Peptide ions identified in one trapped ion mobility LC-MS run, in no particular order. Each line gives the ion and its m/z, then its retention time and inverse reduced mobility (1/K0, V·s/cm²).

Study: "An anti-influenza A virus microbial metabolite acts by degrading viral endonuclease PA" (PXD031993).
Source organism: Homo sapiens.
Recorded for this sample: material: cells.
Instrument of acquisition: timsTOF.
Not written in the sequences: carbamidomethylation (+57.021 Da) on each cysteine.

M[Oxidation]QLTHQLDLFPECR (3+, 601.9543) RT 48.3 min; 1/K0 = 0.817
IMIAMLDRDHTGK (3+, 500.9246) RT 34.1 min; 1/K0 = 0.795
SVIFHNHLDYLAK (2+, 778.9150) RT 35.9 min; 1/K0 = 1.079
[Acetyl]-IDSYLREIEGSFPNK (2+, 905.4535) RT 79.8 min; 1/K0 = 1.141
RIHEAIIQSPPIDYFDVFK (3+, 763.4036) RT 72.6 min; 1/K0 = 0.906
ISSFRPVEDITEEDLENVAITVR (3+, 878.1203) RT 74.5 min; 1/K0 = 1.012
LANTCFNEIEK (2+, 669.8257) RT 31.2 min; 1/K0 = 0.976
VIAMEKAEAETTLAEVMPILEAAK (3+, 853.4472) RT 85.1 min; 1/K0 = 1.094
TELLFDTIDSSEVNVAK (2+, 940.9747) RT 67.7 min; 1/K0 = 1.159
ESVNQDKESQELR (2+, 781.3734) RT 8.0 min; 1/K0 = 1.042
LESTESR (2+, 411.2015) RT 6.7 min; 1/K0 = 0.770
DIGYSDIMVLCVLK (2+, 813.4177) RT 84.4 min; 1/K0 = 1.084
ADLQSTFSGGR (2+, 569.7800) RT 25.7 min; 1/K0 = 0.894
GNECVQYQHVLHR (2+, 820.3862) RT 16.6 min; 1/K0 = 1.079
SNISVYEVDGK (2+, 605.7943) RT 28.7 min; 1/K0 = 0.905
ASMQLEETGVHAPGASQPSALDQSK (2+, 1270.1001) RT 35.3 min; 1/K0 = 1.334
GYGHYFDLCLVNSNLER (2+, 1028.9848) RT 61.9 min; 1/K0 = 1.199
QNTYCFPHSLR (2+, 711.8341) RT 29.9 min; 1/K0 = 0.998
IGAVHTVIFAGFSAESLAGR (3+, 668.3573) RT 67.3 min; 1/K0 = 0.868
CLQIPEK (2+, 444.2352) RT 25.7 min; 1/K0 = 0.790
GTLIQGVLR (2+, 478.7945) RT 45.8 min; 1/K0 = 0.836
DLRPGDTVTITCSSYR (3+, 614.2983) RT 36.0 min; 1/K0 = 0.840
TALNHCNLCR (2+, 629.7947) RT 9.4 min; 1/K0 = 0.952
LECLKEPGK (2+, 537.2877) RT 12.6 min; 1/K0 = 0.888
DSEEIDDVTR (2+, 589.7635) RT 19.4 min; 1/K0 = 0.889
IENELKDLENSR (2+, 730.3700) RT 64.3 min; 1/K0 = 1.012
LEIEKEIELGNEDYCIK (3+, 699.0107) RT 54.7 min; 1/K0 = 0.874
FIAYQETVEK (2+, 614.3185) RT 30.1 min; 1/K0 = 0.930
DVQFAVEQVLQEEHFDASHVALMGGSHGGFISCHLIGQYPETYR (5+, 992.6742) RT 79.9 min; 1/K0 = 1.149
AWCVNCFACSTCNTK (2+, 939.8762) RT 43.5 min; 1/K0 = 1.122
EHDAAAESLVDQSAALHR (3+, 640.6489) RT 29.6 min; 1/K0 = 0.899
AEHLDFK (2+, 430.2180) RT 14.0 min; 1/K0 = 0.781
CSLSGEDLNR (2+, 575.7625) RT 16.3 min; 1/K0 = 0.897
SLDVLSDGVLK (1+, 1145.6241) RT 43.2 min; 1/K0 = 1.260
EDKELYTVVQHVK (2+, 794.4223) RT 30.3 min; 1/K0 = 1.112
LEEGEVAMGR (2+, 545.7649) RT 19.8 min; 1/K0 = 0.872
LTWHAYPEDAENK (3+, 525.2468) RT 28.8 min; 1/K0 = 0.783
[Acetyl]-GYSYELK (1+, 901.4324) RT 22.5 min; 1/K0 = 1.134
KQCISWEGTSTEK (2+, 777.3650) RT 17.2 min; 1/K0 = 1.035
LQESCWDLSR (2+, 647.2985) RT 35.2 min; 1/K0 = 0.944
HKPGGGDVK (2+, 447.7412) RT 0.2 min; 1/K0 = 0.793
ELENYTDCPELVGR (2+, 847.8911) RT 41.6 min; 1/K0 = 1.090
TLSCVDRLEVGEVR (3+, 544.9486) RT 37.0 min; 1/K0 = 0.824
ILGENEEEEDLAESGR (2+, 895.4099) RT 33.7 min; 1/K0 = 1.082
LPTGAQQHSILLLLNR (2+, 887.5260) RT 60.9 min; 1/K0 = 1.140
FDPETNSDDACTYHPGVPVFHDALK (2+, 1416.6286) RT 48.4 min; 1/K0 = 1.348
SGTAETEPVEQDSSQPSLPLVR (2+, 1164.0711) RT 48.3 min; 1/K0 = 1.260
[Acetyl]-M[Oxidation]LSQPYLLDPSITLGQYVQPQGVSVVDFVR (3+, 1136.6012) RT 84.1 min; 1/K0 = 1.139
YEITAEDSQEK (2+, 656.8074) RT 16.0 min; 1/K0 = 0.952
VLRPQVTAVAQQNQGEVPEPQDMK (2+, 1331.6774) RT 38.3 min; 1/K0 = 1.348
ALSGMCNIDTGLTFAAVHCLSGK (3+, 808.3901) RT 70.5 min; 1/K0 = 1.063
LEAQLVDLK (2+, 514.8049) RT 42.6 min; 1/K0 = 0.870
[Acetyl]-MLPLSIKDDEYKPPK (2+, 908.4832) RT 57.4 min; 1/K0 = 1.177